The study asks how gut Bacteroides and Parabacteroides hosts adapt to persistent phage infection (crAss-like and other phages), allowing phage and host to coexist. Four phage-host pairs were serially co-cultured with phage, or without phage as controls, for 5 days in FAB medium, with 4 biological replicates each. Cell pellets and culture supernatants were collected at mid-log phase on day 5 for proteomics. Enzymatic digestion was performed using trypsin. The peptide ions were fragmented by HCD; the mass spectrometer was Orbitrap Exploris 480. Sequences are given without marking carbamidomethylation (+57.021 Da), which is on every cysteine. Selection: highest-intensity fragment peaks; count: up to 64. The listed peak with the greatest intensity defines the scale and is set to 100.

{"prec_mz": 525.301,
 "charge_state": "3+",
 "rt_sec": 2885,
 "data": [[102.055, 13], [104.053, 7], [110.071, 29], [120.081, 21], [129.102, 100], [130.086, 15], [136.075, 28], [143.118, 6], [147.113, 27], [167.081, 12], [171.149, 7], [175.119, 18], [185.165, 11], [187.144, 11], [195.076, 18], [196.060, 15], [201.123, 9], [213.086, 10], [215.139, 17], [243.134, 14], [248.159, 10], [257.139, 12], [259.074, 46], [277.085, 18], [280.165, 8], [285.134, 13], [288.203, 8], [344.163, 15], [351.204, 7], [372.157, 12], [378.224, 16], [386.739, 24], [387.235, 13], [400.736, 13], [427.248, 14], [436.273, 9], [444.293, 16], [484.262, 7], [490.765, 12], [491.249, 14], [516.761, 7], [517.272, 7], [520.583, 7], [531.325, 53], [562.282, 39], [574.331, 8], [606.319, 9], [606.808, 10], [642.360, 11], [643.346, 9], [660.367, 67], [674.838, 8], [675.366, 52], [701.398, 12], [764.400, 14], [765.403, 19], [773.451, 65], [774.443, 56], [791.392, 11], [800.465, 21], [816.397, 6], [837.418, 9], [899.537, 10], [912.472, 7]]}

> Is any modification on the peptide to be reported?
No.

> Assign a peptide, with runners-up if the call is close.
#1 KFKPEAVVIANETK | very high, 99%

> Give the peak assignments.
y1 147.11; y2 248.16; y4 491.25; y5 562.28; y6 675.37; b6 701.40; b6²⁺ 351.20; b7 800.47; b7²⁺ 400.74; b8 899.54; y1-H2O 129.10; y1-NH3 130.09; b3-NH3 387.24; Imm-E 102.06; Imm-F 120.08

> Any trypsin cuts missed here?
1 altogether: after K1.

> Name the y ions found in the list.
y1, y2, y4, y5 and y6.